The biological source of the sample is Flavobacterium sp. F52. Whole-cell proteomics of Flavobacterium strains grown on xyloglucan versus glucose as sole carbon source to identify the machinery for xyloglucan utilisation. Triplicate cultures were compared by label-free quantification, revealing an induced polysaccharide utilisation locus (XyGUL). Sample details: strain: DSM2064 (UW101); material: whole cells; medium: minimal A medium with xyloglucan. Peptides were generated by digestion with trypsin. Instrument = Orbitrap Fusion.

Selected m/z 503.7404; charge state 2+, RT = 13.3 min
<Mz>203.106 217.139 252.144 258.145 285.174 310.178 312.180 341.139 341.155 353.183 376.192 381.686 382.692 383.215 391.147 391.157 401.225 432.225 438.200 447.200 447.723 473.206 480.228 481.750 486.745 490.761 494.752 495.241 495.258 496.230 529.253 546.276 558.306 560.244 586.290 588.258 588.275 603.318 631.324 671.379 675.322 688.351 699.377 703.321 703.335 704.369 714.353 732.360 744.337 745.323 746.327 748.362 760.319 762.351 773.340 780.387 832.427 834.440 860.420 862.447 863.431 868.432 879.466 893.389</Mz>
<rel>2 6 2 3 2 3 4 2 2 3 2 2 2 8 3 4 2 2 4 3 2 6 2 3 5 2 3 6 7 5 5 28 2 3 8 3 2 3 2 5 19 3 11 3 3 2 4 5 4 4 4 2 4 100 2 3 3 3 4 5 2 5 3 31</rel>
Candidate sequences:
#1 LMSEYAHR [0.99]
Theoretical neutral mass: 1005.4702 Da; Error: -3.9 ppm; Backbone bonds with an ion: 6 of 7; Measured neutral mass: 1005.466 Da; Residues the ladder does not order: H7-R8
Peaks accounted for: a2 = 217.139, y2 = 312.180, y6++ = 381.686, y3 = 383.215, y7-H2O++ = 438.200, y7++ = 447.200, y4-NH3 = 529.253, y4 = 546.276, y5 = 675.322, y6-H2O = 744.337, y6-NH3 = 745.323, y6 = 762.351, y7 = 893.389